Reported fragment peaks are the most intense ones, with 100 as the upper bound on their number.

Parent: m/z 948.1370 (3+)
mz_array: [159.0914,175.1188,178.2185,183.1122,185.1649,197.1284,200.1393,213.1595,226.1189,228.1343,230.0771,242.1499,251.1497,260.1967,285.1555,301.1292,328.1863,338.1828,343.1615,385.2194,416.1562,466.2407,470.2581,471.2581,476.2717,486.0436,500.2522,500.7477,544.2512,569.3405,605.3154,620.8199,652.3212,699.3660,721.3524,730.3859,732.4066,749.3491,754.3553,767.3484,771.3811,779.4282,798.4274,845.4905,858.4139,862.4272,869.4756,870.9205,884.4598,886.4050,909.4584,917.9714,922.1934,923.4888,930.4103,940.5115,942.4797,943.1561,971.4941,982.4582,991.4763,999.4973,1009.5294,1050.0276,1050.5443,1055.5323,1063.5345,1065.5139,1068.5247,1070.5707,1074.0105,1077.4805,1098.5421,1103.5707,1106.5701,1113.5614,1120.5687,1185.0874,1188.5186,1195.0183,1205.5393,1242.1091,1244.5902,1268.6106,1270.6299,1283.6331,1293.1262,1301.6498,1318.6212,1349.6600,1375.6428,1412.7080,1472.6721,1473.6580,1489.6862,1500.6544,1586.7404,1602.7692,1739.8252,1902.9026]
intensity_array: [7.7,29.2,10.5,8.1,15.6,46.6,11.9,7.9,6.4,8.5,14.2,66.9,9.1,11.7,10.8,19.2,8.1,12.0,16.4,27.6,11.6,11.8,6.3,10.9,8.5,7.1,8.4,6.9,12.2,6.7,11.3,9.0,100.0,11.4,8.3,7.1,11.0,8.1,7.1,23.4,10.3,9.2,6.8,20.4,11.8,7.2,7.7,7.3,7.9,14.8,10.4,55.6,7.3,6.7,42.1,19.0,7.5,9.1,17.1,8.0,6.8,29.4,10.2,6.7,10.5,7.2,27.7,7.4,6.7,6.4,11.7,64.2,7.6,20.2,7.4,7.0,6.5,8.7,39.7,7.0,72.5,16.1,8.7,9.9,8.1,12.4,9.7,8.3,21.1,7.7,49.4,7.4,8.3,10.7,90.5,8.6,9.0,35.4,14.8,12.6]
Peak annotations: y1 (175.1188), y2 (338.1828), y3 (466.2407), y4 (652.3212), y5 (767.3484), y6 (930.4103), y7 (1077.4805), y8 (1205.5393), y9 (1318.6212), y10 (1375.6428), y11 (1489.6862), y12 (1602.7692), y13 (1739.8252), y14 (1902.9026), y19++ (1244.5902), b3 (242.1499), b5 (470.2581), b9 (940.5115), b10 (1103.5707), b11++ (620.8199), y8-NH3 (1188.5186), y11-NH3 (1472.6721), b9-NH3 (923.4888), int(VI-CO) (185.1649), int(NL-CO) (200.1393), int(VI) (213.1595), int(NL) (228.1343), int(DN) (230.0771), int(HI) (251.1497), int(ING) (285.1555), int(YH) (301.1292), int(VID) (328.1863), int(IDN) (343.1615), int(DYH) (416.1562), int(DNLK) (471.2581), int(KDYH) (544.2512), W immonium (159.0914)
Candidate peptides:
1. AAVIDNLKDYHINGIQFYDWQYR [0.99]
PTMs: none; Chemical formula: C132H188N34O37; Intensity explained: 57%; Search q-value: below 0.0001; From protein: Candidate dextranase Glycoside hydrolase family 66 (Fjoh_4431, A5FBI2); Neutral mass: 2841.389 Da; Residues the ladder does not order: A1-V3, N6-D9

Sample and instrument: Derived from Flavobacterium johnsoniae UW101. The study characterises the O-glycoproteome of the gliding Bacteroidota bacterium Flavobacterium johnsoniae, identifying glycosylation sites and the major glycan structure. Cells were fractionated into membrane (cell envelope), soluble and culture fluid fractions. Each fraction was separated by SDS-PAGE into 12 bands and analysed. Conditions of this sample: strain: UW101; extract: SDS-PAGE gel bands, trypsin digest. Peptides were generated by digestion with trypsin. Instrument: Orbitrap Fusion Lumos.